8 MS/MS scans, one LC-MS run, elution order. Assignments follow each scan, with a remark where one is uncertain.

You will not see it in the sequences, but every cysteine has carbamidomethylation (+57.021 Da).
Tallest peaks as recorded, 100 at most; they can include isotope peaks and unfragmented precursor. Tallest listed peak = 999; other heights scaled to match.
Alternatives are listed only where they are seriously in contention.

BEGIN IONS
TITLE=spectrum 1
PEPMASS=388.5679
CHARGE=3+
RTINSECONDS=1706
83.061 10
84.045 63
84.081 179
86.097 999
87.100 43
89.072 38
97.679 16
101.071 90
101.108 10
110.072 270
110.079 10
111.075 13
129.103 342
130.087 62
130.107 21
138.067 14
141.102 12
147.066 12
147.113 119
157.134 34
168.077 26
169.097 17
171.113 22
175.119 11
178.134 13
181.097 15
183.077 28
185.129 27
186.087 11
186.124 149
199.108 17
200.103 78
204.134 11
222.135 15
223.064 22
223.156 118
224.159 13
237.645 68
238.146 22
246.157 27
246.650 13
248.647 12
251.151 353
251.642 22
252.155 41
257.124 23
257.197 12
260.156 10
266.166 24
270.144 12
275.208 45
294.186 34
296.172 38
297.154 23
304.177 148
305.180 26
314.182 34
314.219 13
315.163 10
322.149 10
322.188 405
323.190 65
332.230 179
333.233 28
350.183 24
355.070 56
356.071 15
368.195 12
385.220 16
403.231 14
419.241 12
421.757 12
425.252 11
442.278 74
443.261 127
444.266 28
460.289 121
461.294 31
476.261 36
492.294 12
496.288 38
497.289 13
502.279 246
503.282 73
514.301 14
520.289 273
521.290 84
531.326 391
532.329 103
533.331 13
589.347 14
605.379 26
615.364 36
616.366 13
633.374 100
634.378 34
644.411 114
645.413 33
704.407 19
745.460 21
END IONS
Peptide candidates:
1) HLAPTLAQGKK, 99%
What each peak is: 84.045 is immonium Q-NH3, 84.081 is immonium K-NH3, 86.097 is immonium L/I, 87.100 is immonium L/I isotope, 101.071 is immonium Q, 101.108 is immonium K, 110.072 is immonium H, 111.075 is immonium H isotope, 129.103 is y1-H2O, 130.087 is y1-NH3, 130.107 is y1-H2O isotope, 141.102 is AP-CO internal, 147.113 is y1, 157.134 is LA-CO internal, 169.097 is AP internal, 171.113 is PT-CO internal, 181.097 is PT-H2O internal, 185.129 is LA internal, 186.087 is QG internal, 186.124 is GK internal, 199.108 is PT internal, 200.103 is AQ internal, 222.135 is y4-NH3++, 223.156 is a2, 224.159 is a2 isotope, 251.151 is b2, 251.642 is b5-H2O++, 252.155 is b2 isotope, 257.124 is AQG internal, 257.197 is y2-H2O, 266.166 is y5++, 270.144 is APT internal, 275.208 is y2, 304.177 is b3-H2O, 305.180 is b3-H2O isotope, 314.182 is QGK internal, 314.219 is y3-H2O, 322.188 is b3, 323.190 is b3 isotope, 332.230 is y3, 333.233 is y3 isotope, 385.220 is AQGK internal, 419.241 is b4, 421.757 is y8++, 442.278 is y4-H2O, 443.261 is y4-NH3, 444.266 is y4-NH3 isotope, 460.289 is y4, 461.294 is y4 isotope, 492.294 is a5, 502.279 is b5-H2O, 503.282 is b5-H2O isotope, 514.301 is y5-NH3, 520.289 is b5, 521.290 is b5 isotope, 531.326 is y5, 532.329 is y5 isotope, 533.331 is y5 2nd isotope, 605.379 is a6, 615.364 is b6-H2O, 616.366 is b6-H2O isotope, 633.374 is b6, 634.378 is b6 isotope, 644.411 is y6, 645.413 is y6 isotope, 704.407 is b7, 745.460 is y7

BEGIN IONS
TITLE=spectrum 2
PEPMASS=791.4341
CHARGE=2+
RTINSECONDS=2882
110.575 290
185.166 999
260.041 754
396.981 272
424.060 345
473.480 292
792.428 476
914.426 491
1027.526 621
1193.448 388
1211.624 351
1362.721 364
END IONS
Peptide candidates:
1) IVGTAIIDKGNHSEK, 60%
What each peak is: 185.166 is a2, 914.426 is y8, 1027.526 is y9, 1211.624 is y11

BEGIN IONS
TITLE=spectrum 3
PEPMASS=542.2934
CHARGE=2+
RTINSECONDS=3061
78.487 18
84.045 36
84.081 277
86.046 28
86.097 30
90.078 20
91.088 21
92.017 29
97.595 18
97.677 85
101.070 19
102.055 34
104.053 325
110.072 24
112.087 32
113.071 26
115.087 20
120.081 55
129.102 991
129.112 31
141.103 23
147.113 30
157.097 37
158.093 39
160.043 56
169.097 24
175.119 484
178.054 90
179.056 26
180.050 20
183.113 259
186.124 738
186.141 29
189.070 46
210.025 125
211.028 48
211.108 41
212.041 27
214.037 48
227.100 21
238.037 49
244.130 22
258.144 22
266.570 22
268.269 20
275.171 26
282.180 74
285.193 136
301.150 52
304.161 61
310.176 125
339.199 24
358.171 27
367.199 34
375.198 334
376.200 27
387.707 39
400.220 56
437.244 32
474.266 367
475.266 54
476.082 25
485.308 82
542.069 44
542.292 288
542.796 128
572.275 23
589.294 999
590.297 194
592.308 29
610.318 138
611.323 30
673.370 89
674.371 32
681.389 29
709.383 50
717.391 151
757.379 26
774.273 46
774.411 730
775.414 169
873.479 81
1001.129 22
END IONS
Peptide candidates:
1) [-17.0265]-QVVGKDVAER, 99%
What each peak is: 84.045 is a1, 84.081 is immonium K-NH3, 101.070 is immonium Q, 102.055 is immonium E, 112.087 is immonium R-NH3, 129.102 is VG-CO internal, 129.112 is immonium R, 157.097 is VG internal, 158.093 is y1-NH3, 175.119 is y1, 183.113 is a2, 186.124 is GK internal, 211.108 is b2, 244.130 is KD internal, 282.180 is a3, 285.193 is VGK internal, 301.150 is GKD internal, 304.161 is y2, 310.176 is b3, 358.171 is y3-NH3, 367.199 is b4, 375.198 is y3, 376.200 is y3 isotope, 387.707 is y7++, 400.220 is VGKD internal, 437.244 is y8++, 474.266 is y4, 475.266 is y4 isotope, 542.292 is p++, 542.796 is p++ isotope, 572.275 is y5-NH3, 589.294 is y5, 590.297 is y5 isotope, 592.308 is b6-H2O, 610.318 is b6, 611.323 is b6 isotope, 681.389 is a7, 709.383 is b7, 717.391 is y6, 757.379 is y7-NH3, 774.411 is y7, 775.414 is y7 isotope, 873.479 is y8

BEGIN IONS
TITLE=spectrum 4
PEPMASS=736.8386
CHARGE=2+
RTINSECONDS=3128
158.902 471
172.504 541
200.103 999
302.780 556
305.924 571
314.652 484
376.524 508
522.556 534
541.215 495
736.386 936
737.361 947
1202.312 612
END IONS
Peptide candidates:
1) AQETEAEAMEHVK, 60%
What each peak is: 200.103 is b2, 541.215 is b5-H2O

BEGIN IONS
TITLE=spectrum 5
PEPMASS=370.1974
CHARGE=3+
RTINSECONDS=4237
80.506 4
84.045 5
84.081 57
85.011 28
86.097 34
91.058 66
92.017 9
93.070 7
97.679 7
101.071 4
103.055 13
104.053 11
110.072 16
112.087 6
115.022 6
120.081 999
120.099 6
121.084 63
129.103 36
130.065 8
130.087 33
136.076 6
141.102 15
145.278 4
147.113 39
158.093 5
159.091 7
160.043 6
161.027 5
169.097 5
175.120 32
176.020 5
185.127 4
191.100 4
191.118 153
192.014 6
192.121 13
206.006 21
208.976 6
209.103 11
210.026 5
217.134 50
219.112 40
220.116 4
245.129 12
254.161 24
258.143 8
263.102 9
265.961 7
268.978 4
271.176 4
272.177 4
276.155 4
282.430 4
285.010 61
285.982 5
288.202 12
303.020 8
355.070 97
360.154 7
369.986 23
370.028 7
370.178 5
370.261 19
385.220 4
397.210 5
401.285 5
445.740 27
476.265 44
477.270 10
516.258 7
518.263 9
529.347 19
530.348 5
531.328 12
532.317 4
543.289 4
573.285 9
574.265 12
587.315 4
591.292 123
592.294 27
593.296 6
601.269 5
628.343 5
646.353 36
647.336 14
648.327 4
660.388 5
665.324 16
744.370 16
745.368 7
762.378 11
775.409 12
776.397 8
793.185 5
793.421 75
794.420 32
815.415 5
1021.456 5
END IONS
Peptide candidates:
1) FAPFDRVEK, 99%
What each peak is: 84.045 is immonium E-H2O, 84.081 is immonium K-NH3, 112.087 is immonium R-NH3, 120.081 is immonium F, 121.084 is immonium F isotope, 129.103 is y1-H2O, 130.087 is y1-NH3, 141.102 is AP-CO internal, 147.113 is y1, 169.097 is AP internal, 191.118 is a2, 192.121 is a2 isotope, 217.134 is PF-CO internal, 219.112 is b2, 220.116 is b2 isotope, 245.129 is PF internal, 258.143 is y2-H2O, 263.102 is FD internal, 276.155 is y2, 360.154 is PFD internal, 385.220 is RVE internal, 397.210 is y6++, 445.740 is y7++, 516.258 is PFDR internal, 531.328 is y4, 628.343 is y5-H2O, 646.353 is y5, 744.370 is PFDRVE internal, 745.368 is PFDRVE internal isotope, 775.409 is y6-H2O, 776.397 is y6-NH3, 793.421 is y6, 794.420 is y6 isotope, 815.415 is b7-H2O

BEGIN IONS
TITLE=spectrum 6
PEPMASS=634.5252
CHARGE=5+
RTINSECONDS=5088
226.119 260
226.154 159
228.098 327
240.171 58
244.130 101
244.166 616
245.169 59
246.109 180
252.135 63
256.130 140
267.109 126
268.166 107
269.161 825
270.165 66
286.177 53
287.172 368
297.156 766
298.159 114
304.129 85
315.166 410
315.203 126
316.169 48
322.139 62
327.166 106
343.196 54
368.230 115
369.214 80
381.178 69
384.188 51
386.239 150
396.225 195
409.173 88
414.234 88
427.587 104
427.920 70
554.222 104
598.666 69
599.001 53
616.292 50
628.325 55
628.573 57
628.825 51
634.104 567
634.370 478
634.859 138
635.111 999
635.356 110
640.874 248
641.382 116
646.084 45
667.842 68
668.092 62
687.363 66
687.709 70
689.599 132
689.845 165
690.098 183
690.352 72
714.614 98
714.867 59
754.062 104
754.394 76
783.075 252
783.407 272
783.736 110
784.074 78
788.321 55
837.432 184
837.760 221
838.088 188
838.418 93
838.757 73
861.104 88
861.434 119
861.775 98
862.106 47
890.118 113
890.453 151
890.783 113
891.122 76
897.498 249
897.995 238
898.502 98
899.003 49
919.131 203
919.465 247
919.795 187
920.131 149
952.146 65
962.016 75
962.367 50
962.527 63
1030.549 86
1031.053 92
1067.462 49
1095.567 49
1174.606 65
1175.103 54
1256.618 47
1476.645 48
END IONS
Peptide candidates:
1) AGSVVSSAYSAEHEPLTSDGLRRGETPVAPK, 99%
What each peak is: 226.119 is GSV-H2O internal, 226.154 is y2-H2O, 228.098 is SSA-H2O internal, 244.130 is GSV internal, 244.166 is y2, 245.169 is y2 isotope, 246.109 is SSA internal, 267.109 is EH internal, 268.166 is PVA internal, 286.177 is SVV internal, 287.172 is a4, 297.156 is b4-H2O, 298.159 is b4-H2O isotope, 304.129 is SAY-H2O internal, 315.166 is b4, 315.203 is y3, 316.169 is b4 isotope, 322.139 is SAY internal, 343.196 is GSVV internal, 369.214 is TPVA internal, 386.239 is a5, 396.225 is b5-H2O, 409.173 is SSAY internal, 414.234 is b5, 427.587 is y12+++, 427.920 is y12+++ isotope, 598.666 is y17+++, 599.001 is y17+++ isotope, 640.874 is y12++, 687.363 is y19+++, 754.062 is y21+++, 754.394 is y21+++ isotope, 783.075 is y22+++, 783.407 is y22+++ isotope, 783.736 is y22+++ 2nd isotope, 784.074 is y22+++ 3rd isotope, 837.432 is y23+++, 837.760 is y23+++ isotope, 838.088 is y23+++ 2nd isotope, 838.418 is y23+++ 3rd isotope, 861.104 is y24+++, 861.434 is y24+++ isotope, 861.775 is y24+++ 2nd isotope, 862.106 is y24+++ 3rd isotope, 890.118 is y25+++, 890.453 is y25+++ isotope, 890.783 is y25+++ 2nd isotope, 891.122 is y25+++ 3rd isotope, 897.498 is y17++, 897.995 is y17++ isotope, 898.502 is y17++ 2nd isotope, 899.003 is y17++ 3rd isotope, 952.146 is b28+++, 962.016 is y18++, 1030.549 is y19++, 1031.053 is y19++ isotope

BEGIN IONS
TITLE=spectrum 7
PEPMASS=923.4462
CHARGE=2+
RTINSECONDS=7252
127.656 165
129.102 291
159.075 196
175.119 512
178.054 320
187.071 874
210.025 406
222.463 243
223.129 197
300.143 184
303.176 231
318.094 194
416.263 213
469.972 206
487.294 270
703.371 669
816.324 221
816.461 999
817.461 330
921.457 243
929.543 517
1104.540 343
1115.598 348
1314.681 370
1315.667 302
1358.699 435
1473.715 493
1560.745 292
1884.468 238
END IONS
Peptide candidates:
1) GEVSDGGEDAILSEALQR, 99%
What each peak is: 159.075 is a2, 175.119 is y1, 187.071 is b2, 303.176 is y2, 416.263 is y3, 487.294 is y4, 703.371 is y6, 816.461 is y7, 817.461 is y7 isotope, 929.543 is y8, 1115.598 is y10, 1358.699 is y13, 1473.715 is y14, 1560.745 is y15

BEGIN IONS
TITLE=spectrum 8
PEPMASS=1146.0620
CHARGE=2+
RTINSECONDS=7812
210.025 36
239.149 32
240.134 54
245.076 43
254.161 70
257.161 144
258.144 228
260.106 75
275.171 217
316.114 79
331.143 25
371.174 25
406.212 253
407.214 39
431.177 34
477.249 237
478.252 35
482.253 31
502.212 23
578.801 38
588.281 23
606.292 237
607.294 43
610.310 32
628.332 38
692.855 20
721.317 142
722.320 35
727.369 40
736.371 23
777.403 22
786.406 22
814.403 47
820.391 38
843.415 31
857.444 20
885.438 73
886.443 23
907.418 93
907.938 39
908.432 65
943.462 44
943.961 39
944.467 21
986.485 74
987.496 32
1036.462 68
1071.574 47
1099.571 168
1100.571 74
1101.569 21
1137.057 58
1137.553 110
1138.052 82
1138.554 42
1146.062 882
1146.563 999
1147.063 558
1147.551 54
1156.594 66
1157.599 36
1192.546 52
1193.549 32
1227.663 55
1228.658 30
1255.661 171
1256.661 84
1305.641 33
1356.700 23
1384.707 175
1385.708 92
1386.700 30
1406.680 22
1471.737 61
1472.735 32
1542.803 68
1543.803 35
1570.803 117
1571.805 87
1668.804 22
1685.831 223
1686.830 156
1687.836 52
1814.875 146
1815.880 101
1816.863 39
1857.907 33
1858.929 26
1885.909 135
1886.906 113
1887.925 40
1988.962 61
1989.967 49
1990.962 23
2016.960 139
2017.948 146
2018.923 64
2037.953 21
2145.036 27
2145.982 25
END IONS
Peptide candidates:
1) RPPMGAGFATLGVESVDEAMQK, 99%
What each peak is: 245.076 is DE internal, 254.161 is b2, 257.161 is y2-H2O, 258.144 is y2-NH3, 260.106 is MQ internal, 275.171 is y2, 316.114 is DEA internal, 331.143 is AMQ internal, 406.212 is y3, 407.214 is y3 isotope, 431.177 is ESVD internal, 477.249 is y4, 478.252 is y4 isotope, 482.253 is b4, 578.801 is b12++, 588.281 is y5-H2O, 606.292 is y5, 607.294 is y5 isotope, 610.310 is b6, 628.332 is b13++, 692.855 is b14++, 721.317 is y6, 722.320 is y6 isotope, 727.369 is b15-H2O++, 736.371 is b15++, 786.406 is a8, 814.403 is b8, 820.391 is y7, 843.415 is b17++, 857.444 is a9, 885.438 is b9, 886.443 is b9 isotope, 907.418 is y8, 907.938 is b18++, 908.432 is b18++ isotope, 943.462 is b19++, 943.961 is b19++ isotope, 944.467 is b19++ 2nd isotope, 986.485 is b10, 987.496 is b10 isotope, 1036.462 is y9, 1071.574 is a11, 1099.571 is b11, 1100.571 is b11 isotope, 1101.569 is b11 2nd isotope, 1137.057 is p-H2O++, 1137.553 is p-NH3++, 1138.052 is p-NH3++ isotope, 1138.554 is p-NH3++ 2nd isotope, 1146.062 is p++, 1146.563 is p++ isotope, 1147.063 is p++ 2nd isotope, 1156.594 is b12, 1157.599 is b12 isotope, 1192.546 is y11, 1193.549 is y11 isotope, 1227.663 is a13, 1228.658 is a13 isotope, 1255.661 is b13, 1256.661 is b13 isotope, 1305.641 is y12, 1356.700 is a14, 1384.707 is b14, 1385.708 is b14 isotope, 1386.700 is b14 2nd isotope, 1406.680 is y13, 1471.737 is b15, 1472.735 is b15 isotope, 1542.803 is a16, 1543.803 is a16 isotope, 1570.803 is b16, 1571.805 is b16 isotope, 1668.804 is b17-NH3, 1685.831 is b17, 1686.830 is b17 isotope, 1687.836 is b17 2nd isotope, 1814.875 is b18, 1815.880 is b18 isotope, 1857.907 is a19, 1885.909 is b19, 1886.906 is b19 isotope, 1887.925 is b19 2nd isotope, 1988.962 is a20, 1989.967 is a20 isotope, 1990.962 is a20 2nd isotope, 2016.960 is b20, 2017.948 is b20 isotope, 2037.953 is y20

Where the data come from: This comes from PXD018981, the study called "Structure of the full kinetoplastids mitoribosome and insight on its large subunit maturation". The study covers Leishmania tarentolae and Trypanosoma cruzi cruzi. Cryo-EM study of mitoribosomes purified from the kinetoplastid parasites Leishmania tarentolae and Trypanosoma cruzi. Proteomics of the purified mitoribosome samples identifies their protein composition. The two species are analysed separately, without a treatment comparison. The sample was digested using trypsin. Acquired on Q Exactive with HCD.